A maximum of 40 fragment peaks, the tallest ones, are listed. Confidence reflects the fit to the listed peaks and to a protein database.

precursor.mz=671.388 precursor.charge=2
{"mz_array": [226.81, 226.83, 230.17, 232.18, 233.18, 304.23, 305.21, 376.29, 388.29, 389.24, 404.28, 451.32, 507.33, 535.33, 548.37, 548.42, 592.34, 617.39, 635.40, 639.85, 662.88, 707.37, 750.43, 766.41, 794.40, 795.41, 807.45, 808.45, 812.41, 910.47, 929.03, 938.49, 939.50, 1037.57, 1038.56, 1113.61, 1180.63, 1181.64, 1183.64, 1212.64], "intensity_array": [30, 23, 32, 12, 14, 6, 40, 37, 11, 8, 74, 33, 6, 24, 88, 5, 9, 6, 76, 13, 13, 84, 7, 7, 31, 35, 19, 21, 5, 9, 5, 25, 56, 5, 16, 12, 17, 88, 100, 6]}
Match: (tmtpro)-VMGDSPK(tmtpro) (0.99)
Modifications: a TMTpro tag on the N-terminus and a TMTpro tag on K7
Formula: C46[13C]14H102N10[15N]4O17S
Monoisotopic mass: 1340.7619 Da
Share of listed intensity explained: 51%
Protein match: Putative regulatory protein (Bd2879, Q6MJA2)
Residues: 166-172
Stretches of unproven order: none
Ion assignments: cleaved tag 305.21, a1 376.29, b1 404.28, y1 451.32, a2 507.33, b2 535.33, y2 548.37, b3 592.34, y3-H2O 617.39, y3 635.40, b4 707.37, y4 750.43, a5 766.41, b5 794.40, y5 807.45, y6 938.49

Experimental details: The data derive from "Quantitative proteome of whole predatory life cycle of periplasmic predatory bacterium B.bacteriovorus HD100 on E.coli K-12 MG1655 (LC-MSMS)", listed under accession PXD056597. Source organism: Bdellovibrio bacteriovorus HD100. Digested with trypsin. The mass spectrometer used for acquisition was Orbitrap Fusion Lumos.